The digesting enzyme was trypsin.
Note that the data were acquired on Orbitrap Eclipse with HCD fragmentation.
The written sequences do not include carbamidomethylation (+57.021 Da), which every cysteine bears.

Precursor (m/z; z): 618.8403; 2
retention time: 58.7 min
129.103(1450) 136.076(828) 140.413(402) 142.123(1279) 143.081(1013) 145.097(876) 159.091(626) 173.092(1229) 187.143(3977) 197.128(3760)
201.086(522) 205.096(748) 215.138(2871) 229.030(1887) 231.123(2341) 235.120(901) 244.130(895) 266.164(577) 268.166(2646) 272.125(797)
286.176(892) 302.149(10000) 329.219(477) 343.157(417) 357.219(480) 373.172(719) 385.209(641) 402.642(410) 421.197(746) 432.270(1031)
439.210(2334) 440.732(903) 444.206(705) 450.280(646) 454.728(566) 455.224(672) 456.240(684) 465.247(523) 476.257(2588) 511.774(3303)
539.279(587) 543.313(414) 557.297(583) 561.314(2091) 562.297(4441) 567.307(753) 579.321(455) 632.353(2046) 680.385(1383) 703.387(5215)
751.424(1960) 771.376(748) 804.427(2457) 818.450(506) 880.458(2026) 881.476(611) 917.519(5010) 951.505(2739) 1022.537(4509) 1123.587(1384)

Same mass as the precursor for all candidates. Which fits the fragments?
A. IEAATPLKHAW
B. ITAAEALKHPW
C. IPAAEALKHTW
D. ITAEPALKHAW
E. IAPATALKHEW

B; ITAAEALKHPW.

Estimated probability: 99%
Peak assignments: 143.081 (internal AA), 145.097 (internal TA-CO), 159.091 (immonium W), 173.092 (internal TA), 187.143 (a2), 197.128 (b2-H2O), 201.086 (internal AE), 205.096 (y1), 215.138 (b2), 235.120 (internal HP), 244.130 (internal TAA), 268.166 (b3-H2O), 272.125 (internal AAE), 286.176 (b3), 302.149 (y2), 329.219 (a4), 357.219 (b4), 373.172 (internal TAAE), 385.209 (internal AEAL), 421.197 (y3-H2O), 439.210 (y3), 440.732 (y7++), 450.280 (internal ALKH), 476.257 (y8++), 511.774 (y9++), 539.279 (b6-H2O), 557.297 (b6), 562.297 (y10++), 567.307 (y4), 680.385 (y5), 751.424 (y6), 880.458 (y7), 917.519 (b9-H2O), 951.505 (y8), 1022.537 (y9), 1123.587 (y10)